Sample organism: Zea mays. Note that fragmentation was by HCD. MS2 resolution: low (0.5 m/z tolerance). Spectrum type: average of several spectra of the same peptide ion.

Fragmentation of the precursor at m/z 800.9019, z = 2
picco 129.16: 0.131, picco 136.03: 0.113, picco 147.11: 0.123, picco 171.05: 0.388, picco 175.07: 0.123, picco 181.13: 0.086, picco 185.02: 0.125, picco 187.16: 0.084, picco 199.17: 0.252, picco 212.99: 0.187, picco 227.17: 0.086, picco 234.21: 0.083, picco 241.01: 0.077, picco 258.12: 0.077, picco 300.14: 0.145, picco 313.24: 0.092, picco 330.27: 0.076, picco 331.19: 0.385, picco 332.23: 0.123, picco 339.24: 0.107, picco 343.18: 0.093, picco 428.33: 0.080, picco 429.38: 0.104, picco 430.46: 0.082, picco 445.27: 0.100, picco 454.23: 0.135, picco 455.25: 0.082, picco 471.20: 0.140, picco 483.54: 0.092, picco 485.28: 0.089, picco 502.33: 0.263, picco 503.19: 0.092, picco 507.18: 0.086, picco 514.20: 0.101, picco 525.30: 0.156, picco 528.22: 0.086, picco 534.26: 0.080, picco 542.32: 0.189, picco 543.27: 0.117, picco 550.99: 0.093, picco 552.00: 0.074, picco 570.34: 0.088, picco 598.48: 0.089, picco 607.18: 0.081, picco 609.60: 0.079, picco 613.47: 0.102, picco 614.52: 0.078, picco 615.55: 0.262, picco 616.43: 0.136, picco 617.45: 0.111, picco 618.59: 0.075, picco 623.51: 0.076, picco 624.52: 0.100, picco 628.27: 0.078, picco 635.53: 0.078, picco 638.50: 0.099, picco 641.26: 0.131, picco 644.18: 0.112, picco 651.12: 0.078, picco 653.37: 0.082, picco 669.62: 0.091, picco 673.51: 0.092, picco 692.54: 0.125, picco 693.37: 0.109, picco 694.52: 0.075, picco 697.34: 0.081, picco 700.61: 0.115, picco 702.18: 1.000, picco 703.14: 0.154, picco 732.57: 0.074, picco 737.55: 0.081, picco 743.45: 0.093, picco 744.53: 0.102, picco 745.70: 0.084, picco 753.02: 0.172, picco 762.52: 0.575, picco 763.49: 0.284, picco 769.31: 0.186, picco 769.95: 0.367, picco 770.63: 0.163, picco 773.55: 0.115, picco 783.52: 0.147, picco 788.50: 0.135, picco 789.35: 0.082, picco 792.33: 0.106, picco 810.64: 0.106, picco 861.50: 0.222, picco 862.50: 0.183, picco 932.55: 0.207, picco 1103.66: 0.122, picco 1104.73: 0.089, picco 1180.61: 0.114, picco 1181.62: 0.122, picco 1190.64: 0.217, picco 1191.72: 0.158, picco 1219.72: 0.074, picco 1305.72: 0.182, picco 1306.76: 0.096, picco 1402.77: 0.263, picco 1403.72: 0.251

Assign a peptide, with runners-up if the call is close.
PTPDSGNAVFLGNPSK [0.99]

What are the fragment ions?
702.18	y14²⁺
762.52	y7
171.05	a2
331.19	y3
763.49	y7 iso1
1402.77	y14
502.33	y5
615.55	y6
199.17	b2
1403.72	y14 iso1
861.50	y8
1190.64	y12
932.55	y9
1305.72	y13
1191.72	y12 iso1
616.43	y6 iso1
641.26	a7
129.16	y1-H2O
147.11	y1
1103.66	y11
445.27	y4
1306.76	y13 iso1
503.19	y5 iso1
313.24	y3-H2O
485.28	y5-NH3
1104.73	y11 iso1
181.13	b2-H2O
234.21	y2
653.37	y13²⁺

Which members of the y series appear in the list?
y1, y2, y3, y4, y5, y6, y7, y8, y9, y11, y12, y13 and y14.

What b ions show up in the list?
b2.

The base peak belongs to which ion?
You are looking at y14²⁺ at m/z 702.18, which corresponds to the last 14 residues (PDSGNAVFLGNPSK), charge 2+.